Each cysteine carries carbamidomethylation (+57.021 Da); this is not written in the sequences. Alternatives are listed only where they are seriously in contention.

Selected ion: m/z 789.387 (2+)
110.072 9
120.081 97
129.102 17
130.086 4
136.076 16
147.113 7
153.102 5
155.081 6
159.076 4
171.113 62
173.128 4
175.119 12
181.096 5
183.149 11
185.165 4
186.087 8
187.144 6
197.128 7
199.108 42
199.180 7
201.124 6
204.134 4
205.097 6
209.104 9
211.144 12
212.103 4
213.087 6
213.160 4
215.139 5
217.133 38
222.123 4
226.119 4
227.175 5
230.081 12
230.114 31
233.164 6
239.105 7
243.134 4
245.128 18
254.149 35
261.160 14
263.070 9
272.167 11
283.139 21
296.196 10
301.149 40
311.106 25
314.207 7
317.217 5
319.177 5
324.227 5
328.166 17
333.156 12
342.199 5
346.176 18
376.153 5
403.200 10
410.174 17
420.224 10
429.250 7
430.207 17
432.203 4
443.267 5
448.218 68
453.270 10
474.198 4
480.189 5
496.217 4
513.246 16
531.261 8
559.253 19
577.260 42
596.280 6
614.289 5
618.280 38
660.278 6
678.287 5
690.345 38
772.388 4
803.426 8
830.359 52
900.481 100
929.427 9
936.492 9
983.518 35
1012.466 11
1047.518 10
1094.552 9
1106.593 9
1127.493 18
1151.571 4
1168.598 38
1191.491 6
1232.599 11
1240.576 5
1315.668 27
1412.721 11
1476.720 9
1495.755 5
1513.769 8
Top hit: TPFGQM(ox)PLLEFD(-h2o)GK (0.90)
Chemical formula: C73H108N16O21S | Cleavages seen: 13 of 13 | Measured neutral mass: 1576.759 Da
What each peak is: y1 147.113; y2 204.134; y3 301.149; y4 448.218; y5 577.260; y6 690.345; y7 803.426; y8 900.481; y9 1047.518; y11 1232.599; y13 1476.720; b2 199.108; b3 346.176; b4 403.200; b5 531.261; b6 678.287; y1-18 129.102; y1-17 130.086; y3-18 283.139; y4-18 430.207; y5-18 559.253; y9-64 983.518; y11-64 1168.598; y12-64 1315.668; y13-64 1412.721; b2-18 181.096; b3-18 328.166; b5-18 513.246; b6-64 614.289; b6-18 660.278; a2 171.113; int PL-28 183.149; int GQ 186.087; int LL-28 199.180; int FG 205.097; int PL 211.144; int LE-28 215.139; int PF-28 217.133; int LL 227.175; int LE 243.134; int PF 245.128; int PLL 324.227; int FGQ 333.156; int PLLE 453.270; int FGQM(ox) 480.189; imm(F) 120.081

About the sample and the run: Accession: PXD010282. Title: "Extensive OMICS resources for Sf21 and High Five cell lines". The study's record names Spodoptera frugiperda and Trichoplusia ni. Conditions of this sample: strain: Sf21; material: cells; extract: tryptic peptides, high pH reversed-phase prefractionated; method: MaxQuant Andromeda peak list, HCD FTMS. Cleavage enzyme: trypsin. The software merged each recognised isotope cluster into one peak at charge 1.